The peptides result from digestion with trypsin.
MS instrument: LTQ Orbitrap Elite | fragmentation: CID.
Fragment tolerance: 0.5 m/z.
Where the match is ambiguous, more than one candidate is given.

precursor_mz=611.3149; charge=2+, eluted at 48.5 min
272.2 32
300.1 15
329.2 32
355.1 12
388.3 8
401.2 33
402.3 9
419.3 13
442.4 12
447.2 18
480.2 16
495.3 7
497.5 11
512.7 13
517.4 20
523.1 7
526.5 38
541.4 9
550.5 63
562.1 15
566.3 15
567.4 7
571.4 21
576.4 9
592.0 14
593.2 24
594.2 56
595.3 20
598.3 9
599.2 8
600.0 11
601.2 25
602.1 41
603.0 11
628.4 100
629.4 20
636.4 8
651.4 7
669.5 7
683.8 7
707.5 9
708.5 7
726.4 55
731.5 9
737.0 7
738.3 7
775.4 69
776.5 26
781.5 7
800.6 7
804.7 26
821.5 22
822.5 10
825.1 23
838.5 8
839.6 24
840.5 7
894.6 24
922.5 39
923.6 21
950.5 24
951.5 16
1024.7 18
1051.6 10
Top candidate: VAEFFGK[Acetyl]EPR [near certain]
Molecular formula: C57H84N14O16
Explained intensity: 54%
Cleavages seen: 7 of 9
Precursor neutral mass: 1220.615 Da
Fragment ions:
272.2 → y2 or a3
300.1 → b3
388.3 → y6^2
401.2 → y3
402.3 → y3 13C
419.3 → a4
447.2 → b4
526.5 → y8^2
566.3 → a5
571.4 → y4
576.4 → b5-H2O
594.2 → b5
595.3 → b5 13C
602.1 → precursor-H2O^2
628.4 → y5
629.4 → y5 13C
651.4 → b6
775.4 → y6
776.5 → y6 13C
821.5 → b7
822.5 → b7 13C
922.5 → y7
923.6 → y7 13C
950.5 → b8
951.5 → b8 13C
1051.6 → y8